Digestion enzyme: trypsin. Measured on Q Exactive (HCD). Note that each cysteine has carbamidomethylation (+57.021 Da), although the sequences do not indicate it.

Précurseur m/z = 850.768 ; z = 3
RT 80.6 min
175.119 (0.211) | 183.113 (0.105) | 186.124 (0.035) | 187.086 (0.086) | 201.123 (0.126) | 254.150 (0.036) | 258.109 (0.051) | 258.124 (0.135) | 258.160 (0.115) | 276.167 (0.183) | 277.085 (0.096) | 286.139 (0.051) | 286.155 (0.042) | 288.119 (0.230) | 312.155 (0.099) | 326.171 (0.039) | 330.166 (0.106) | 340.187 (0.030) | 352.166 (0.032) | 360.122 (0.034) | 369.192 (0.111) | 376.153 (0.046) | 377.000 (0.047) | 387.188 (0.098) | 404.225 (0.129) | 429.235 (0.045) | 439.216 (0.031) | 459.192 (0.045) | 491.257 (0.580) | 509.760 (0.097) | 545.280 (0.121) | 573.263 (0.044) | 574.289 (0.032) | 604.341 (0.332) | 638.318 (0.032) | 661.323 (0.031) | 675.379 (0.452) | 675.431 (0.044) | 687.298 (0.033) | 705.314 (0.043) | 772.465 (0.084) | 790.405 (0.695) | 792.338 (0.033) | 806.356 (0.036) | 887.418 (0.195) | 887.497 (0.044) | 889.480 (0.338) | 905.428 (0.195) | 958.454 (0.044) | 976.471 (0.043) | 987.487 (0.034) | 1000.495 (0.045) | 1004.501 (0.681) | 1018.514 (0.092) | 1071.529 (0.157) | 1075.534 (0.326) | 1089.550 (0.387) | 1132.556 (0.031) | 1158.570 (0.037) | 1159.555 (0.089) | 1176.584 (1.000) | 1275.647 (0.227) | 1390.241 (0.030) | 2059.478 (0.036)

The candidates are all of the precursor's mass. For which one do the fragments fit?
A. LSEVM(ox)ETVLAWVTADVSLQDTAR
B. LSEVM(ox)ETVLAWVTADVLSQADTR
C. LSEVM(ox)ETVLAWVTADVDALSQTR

Option C: LSEVM(ox)ETVLAWVTADVDALSQTR. The b and y ions that match come to 16 for A, 17 for B and 19 for C.

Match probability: 0.99
Fragment matches: 1176.584 [y(11)]; 790.405 [y(7)]; 1004.501 [y(9)]; 491.257 [y(4)]; 675.379 [y(6)]; 1089.550 [b(10)]; 889.480 [y(8)]; 604.341 [y(5)]; 1075.534 [y(10)]; 288.119 [int. TAD]; 1275.647 [prec++]; 175.119 [y(1)]; 887.418 [b(8)-H2O]; 905.428 [b(8)]; 276.167 [y(2)]; 258.124 [int. AW]; 404.225 [y(3)]; 201.123 [b(2)]; 258.160 [int. WV-CO]; 330.166 [b(3)]; 183.113 [b(2)-H2O]; 312.155 [b(3)-H2O]; 387.188 [int. VTAD]; 277.085 [int. M(ox)E]; 1018.514 [b(9)]; 1159.555 [y(11)-NH3]; 286.139 [int. ADV]; 376.153 [int. EVM(ox)]; 1000.495 [b(9)-H2O]; 429.235 [b(4)]; 705.314 [b(6)]; 286.155 [int. WV]; 1158.570 [y(11)-H2O]; 806.356 [b(7)]; 687.298 [b(6)-H2O]